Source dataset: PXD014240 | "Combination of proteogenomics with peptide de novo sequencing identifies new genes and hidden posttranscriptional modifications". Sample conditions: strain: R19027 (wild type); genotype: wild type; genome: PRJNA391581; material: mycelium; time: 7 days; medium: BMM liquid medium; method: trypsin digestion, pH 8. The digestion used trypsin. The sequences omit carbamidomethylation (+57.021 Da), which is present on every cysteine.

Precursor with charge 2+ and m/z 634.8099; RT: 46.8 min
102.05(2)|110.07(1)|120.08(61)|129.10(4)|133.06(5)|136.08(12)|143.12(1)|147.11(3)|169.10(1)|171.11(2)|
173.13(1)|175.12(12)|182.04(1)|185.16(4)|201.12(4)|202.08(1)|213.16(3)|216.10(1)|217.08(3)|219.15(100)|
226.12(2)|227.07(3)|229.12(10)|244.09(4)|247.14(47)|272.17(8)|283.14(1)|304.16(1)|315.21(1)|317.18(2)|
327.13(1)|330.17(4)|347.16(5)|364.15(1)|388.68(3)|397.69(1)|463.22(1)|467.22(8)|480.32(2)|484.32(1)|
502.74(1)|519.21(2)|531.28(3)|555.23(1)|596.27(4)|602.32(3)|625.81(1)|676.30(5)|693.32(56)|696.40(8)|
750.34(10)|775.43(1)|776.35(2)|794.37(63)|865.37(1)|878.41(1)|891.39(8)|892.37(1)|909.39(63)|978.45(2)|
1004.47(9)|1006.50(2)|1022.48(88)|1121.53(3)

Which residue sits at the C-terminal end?
R = arginine.

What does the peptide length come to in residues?
Length: 10 residues.

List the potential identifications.
FVIDTPEYER
Confidence: 99%

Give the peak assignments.
120.08 = imm F, 136.08 = imm Y, 175.12 = y1, 185.16 = internal VI-CO, 201.12 = internal ID-CO, 213.16 = internal VI, 217.08 = internal DT, 219.15 = a2, 229.12 = internal ID, 247.14 = b2, 304.16 = y2, 330.17 = internal IDT, 347.16 = y5++, 388.68 = y6-H2O++, 397.69 = y6++, 467.22 = y3, 502.74 = y8-H2O++, 519.21 = internal PEYE, 596.27 = y4, 625.81 = p-H2O++, 693.32 = y5, 776.35 = y6-H2O, 794.37 = y6, 891.39 = y7-H2O, 892.37 = y7-NH3, 909.39 = y7, 1004.47 = y8-H2O, 1022.48 = y8

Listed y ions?
y1, y2, y3, y4, y5, y6, y7 and y8.

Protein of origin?
60S acidic ribosomal protein P0 (SMACR_00356, A0A8S8ZQ76), residues 66 to 75.